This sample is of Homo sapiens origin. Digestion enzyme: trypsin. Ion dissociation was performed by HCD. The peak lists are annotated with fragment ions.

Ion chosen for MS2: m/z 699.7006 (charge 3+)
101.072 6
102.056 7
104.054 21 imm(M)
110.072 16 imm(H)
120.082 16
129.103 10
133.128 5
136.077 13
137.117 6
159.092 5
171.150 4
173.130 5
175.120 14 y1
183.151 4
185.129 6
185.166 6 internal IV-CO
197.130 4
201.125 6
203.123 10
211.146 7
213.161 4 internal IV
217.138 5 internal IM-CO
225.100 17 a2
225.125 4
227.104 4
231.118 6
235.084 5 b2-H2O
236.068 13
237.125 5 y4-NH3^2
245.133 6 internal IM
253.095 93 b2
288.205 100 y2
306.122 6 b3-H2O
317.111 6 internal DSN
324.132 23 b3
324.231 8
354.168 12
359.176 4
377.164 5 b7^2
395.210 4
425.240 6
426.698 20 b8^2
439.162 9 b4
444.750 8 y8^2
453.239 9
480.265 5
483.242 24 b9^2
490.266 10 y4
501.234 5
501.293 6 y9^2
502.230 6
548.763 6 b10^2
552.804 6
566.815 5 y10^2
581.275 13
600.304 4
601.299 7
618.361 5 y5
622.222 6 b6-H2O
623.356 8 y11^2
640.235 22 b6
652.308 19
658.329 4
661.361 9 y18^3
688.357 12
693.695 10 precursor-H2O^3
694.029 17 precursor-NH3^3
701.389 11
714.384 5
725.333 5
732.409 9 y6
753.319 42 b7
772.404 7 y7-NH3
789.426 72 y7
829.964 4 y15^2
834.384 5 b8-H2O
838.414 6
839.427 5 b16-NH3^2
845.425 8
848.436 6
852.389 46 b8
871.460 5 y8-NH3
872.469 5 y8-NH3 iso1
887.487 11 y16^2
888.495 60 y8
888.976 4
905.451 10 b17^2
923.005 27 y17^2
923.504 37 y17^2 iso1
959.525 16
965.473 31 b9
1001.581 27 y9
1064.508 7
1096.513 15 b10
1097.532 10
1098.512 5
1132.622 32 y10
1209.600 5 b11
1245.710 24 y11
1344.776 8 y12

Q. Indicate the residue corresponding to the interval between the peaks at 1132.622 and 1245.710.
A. Difference 113.088, in line with leucine or isoleucine (L/I) (residue mass 113.084).

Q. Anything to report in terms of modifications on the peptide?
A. No modification to report.

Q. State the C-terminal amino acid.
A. R, arginine.

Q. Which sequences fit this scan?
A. DHADSNIVIMLVGNKSDLR, 0.99